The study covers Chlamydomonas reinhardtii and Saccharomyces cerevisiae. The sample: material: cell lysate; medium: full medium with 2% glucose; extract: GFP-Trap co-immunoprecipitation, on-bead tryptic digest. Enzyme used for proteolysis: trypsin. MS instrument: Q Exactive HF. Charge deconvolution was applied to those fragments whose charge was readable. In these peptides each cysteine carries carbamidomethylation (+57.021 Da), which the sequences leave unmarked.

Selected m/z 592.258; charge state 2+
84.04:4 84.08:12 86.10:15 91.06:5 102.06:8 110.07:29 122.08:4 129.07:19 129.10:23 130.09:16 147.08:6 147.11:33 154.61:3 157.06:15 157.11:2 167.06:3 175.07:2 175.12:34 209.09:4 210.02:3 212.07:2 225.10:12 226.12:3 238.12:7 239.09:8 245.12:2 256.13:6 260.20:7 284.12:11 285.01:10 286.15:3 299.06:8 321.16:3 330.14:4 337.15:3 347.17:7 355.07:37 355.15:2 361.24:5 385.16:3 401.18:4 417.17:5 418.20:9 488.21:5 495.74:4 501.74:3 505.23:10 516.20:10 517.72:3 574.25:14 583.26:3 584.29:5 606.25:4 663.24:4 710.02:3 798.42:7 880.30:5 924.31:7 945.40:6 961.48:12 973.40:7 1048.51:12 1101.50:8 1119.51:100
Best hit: ERDDM[Oxidation]CTLK (very strong, 99%)
Calculated monoisotopic mass: 1182.5009 Da
Intensity explained: 25%
Bonds covered: 7 of 8
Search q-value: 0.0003
Neutral mass: 1182.501 Da
Fragment ions:
ion	m/z
immonium E-H2O	84.04
immonium K-NH3	84.08
immonium L/I	86.10
a1	102.06
y1-H2O	129.10
y1-NH3	130.09
y1	147.11
y2	260.20
b2	286.15
y3	361.24
b3	401.18
b4	516.20
b5	663.24
b7	924.31
b8-CH4SO	973.40